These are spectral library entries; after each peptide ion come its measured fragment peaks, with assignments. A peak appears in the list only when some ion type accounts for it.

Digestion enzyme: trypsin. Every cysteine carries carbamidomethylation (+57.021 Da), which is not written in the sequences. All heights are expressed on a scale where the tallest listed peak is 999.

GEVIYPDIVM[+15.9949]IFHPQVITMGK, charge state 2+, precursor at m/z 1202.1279
129.102	48 = y1-H2O
136.076	74 = Y immonium
147.113	32 = y1
185.165	50 = int. VI-CO
187.071	211 = b2
204.134	80 = y2
213.087	81 = int. PD
213.160	50 = int. VI
229.118	36 = int. EV
249.160	52 = int. IY-CO
258.145	83 = a3
277.155	50 = int. IY
286.140	999 = b3
325.187	37 = int. PQV
326.171	135 = int. PDI
335.174	66 = y3
371.229	159 = a4
376.150	47 = int. YPD
399.224	351 = b4
425.239	92 = int. PDIV
436.223	153 = y4
489.234	46 = int. IYPD
534.292	106 = a5
549.306	75 = y5
562.287	85 = b5
648.376	28 = y6
759.407	28 = y7-NH3
873.486	490 = y8
887.452	40 = b8
921.487	166 = y16++
992.534	48 = y9-H2O
1003.019	94 = y17++
1010.546	156 = y9
1173.609	215 = y20++
1417.732	142 = y12
1516.801	125 = y13
1629.884	36 = y14
1744.913	27 = y15
1841.967	318 = y16
2005.033	43 = y17
Conf.: near certain, 99%

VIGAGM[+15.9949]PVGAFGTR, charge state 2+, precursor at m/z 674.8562
120.081	37 = F immonium
129.066	24 = int. GA
169.133	27 = int. PV-CO
171.113	22 = int. IG
175.119	57 = y1
185.164	349 = a2
186.087	95 = int. GAG
197.128	27 = int. PV
205.064	32 = int. GM[+15.9949]
213.159	114 = b2
242.149	36 = int. IGA
270.181	155 = b3
333.122	105 = int. GAGM[+15.9949]
333.187	32 = y3
402.720	61 = y8++
480.255	44 = y4
481.276	56 = b6-CH4SO
517.281	39 = a6
545.274	27 = b6
551.294	36 = y5
608.313	188 = y6
625.322	30 = y13++
642.855	123 = parent-CH4SO++
707.382	35 = y7
787.409	24 = y8-NH3
804.434	999 = y8
887.471	52 = y9-CH4SO
933.466	53 = y9-H2O
944.492	192 = y10-CH4SO
951.468	39 = y9
1008.487	141 = y10
1015.532	36 = y11-CH4SO
1072.551	310 = y12-CH4SO
1079.528	30 = y11
1136.548	190 = y12
Conf.: near certain, 99%

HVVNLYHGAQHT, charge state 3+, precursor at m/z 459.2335
110.071	999 = H immonium
136.076	354 = Y immonium
195.087	34 = int. HG
200.139	27 = int. NL-CO
209.139	260 = a2
214.118	66 = int. VN
228.134	25 = int. NL
237.134	187 = b2
239.113	97 = y2-H2O
257.124	85 = y2
266.125	28 = int. QH
301.129	47 = int. YH
313.186	32 = int. VVN
316.648	42 = y6-H2O++
318.192	37 = b3-H2O
325.653	42 = y6++
327.201	41 = int. VNL
336.203	29 = b3
394.183	91 = int. HGAQ
432.228	44 = b7++
450.244	123 = b4
453.230	29 = parent-H2O+++
495.230	70 = y5-H2O
496.261	53 = b9++
513.240	91 = y5
535.334	49 = a5
560.285	36 = b10++
563.329	144 = b5
632.290	26 = y6-H2O
650.298	75 = y6
698.396	34 = a6
726.392	79 = b6
Conf.: near certain, 99%

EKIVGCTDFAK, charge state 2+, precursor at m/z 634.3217
120.080	84 = F immonium
129.102	999 = y1-H2O
130.086	195 = y1-NH3
147.112	279 = y1
218.149	108 = y2
240.133	525 = b2-H2O
258.144	215 = b2
270.180	79 = int. IVG
353.217	180 = b3-H2O
365.217	132 = y3
371.228	289 = b3
452.286	66 = b4-H2O
470.297	40 = b4
581.291	81 = y5
625.310	84 = parent-H2O++
741.320	80 = y6
798.342	570 = y7
897.410	625 = y8
1010.496	391 = y9
Conf.: near certain, 99%